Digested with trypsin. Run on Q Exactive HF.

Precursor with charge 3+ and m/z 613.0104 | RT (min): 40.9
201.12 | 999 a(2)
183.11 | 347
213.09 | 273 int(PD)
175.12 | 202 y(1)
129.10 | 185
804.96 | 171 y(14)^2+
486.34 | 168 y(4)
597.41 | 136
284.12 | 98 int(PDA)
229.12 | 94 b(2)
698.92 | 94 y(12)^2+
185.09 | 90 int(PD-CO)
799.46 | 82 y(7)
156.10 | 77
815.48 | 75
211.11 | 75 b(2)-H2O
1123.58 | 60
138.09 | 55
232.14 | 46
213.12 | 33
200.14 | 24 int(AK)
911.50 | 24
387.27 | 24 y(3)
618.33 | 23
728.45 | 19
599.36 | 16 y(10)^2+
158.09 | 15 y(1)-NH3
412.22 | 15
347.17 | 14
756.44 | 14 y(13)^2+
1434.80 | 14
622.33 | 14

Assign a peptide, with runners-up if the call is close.
EVPDAKIERPTDVLVR
How sure: 0.99

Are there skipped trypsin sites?
Missed sites: 1, after K6.

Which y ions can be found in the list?
y1, y3, y4, y7, y10, y12, y13 and y14.

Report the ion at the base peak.
m/z 201.12, ion a(2), the first 2 residues (EV), charge 1+, minus CO.